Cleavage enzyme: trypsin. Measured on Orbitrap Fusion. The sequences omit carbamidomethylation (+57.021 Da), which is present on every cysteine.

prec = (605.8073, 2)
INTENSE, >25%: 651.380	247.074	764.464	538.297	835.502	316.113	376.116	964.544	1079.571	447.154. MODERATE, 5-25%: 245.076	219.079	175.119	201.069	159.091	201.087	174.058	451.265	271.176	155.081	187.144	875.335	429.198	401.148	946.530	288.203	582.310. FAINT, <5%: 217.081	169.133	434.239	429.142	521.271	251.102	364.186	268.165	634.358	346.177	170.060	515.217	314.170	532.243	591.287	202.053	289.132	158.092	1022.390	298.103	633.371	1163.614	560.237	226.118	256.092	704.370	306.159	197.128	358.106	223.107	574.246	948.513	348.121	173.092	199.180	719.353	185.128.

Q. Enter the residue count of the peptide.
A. Its length is 10 residues.

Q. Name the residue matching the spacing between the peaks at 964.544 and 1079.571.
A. Measured gap 115.027 versus residue mass 115.027: a match to aspartate (D).

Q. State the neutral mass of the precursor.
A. The value is 1209.600 Da, the product of (m/z − 1.00728) and 2.

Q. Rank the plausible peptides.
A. MDEAIISYLR (prob. 99%)

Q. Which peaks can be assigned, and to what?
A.
651.380 y5
247.074 b2
764.464 y6
538.297 y4
835.502 y7
316.113 internal DEA
376.116 b3
964.544 y8
1079.571 y9
447.154 b4
245.076 internal DE
219.079 a2
175.119 y1
201.087 internal EA
451.265 y3
271.176 y2-NH3
429.198 internal DEAI
946.530 y8-H2O
288.203 y2
217.081 internal DE-CO
434.239 y3-NH3
429.142 b4-H2O
521.271 y4-NH3
251.102 internal SY
364.186 internal ISY
634.358 y5-NH3
346.177 internal ISY-H2O
314.170 internal EAI
532.243 a5
158.092 y1-NH3
298.103 internal DEA-H2O
633.371 y5-H2O
560.237 b5
358.106 b3-H2O
223.107 internal SY-CO
348.121 a3
173.092 internal EA-CO
185.128 internal AI